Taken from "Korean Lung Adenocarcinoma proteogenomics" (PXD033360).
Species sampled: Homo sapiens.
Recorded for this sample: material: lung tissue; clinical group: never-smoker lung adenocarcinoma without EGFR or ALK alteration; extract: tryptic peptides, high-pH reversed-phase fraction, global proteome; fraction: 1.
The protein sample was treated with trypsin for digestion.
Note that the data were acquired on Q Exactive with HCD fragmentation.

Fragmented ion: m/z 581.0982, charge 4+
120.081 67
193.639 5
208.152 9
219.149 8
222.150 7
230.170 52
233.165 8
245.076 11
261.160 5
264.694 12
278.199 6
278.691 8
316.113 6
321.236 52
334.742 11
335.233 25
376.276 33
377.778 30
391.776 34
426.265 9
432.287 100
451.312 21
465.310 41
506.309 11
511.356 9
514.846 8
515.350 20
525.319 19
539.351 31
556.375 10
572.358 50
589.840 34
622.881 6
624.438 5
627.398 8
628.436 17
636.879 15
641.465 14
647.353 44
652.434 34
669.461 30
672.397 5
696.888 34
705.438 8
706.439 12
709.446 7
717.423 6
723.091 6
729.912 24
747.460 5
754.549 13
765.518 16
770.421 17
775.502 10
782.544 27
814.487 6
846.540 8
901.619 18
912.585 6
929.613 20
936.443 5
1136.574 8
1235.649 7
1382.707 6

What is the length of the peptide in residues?
16 residues.

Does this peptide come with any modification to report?
Yes. The peptide carries the following: a TMT 6/10/11-plex tag on the N-terminus and a TMT 6/10/11-plex tag on K16.

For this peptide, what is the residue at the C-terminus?
K = lysine.

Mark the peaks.
120.081 F immonium
193.639 b1++
222.150 b2++
230.170 intact tag
233.165 LF-CO internal
245.076 DE internal
261.160 LF internal
278.691 b3++
316.113 DEA internal
335.233 b4++
376.276 y1
391.776 b5++
426.265 b2-NH3
432.287 y5++
465.310 b6++
514.846 b7++
515.350 y2-NH3
525.319 y7++
539.351 b3-NH3
556.375 b3
572.358 b8++
589.840 y8++
628.436 y3-NH3
636.879 b9++
641.465 a4
647.353 y9++
652.434 b4-NH3
669.461 b4
672.397 b10++
696.888 y10++
729.912 b11++
754.549 a5
765.518 b5-NH3
770.421 y11++
775.502 y4-NH3
782.544 b5
846.540 y5-NH3
901.619 a6
912.585 b6-NH3
929.613 b6

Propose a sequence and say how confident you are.
(tmt)-RGLLLFVDEADAFLRK(tmt)
Certainty: 99%

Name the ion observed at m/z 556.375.
Ion: b3. m/z: 556.375. Corresponds to the first 3 residues (RGL), charge 1+.

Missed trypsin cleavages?
Yes, 2; the enzyme did not cut after R1 and R15.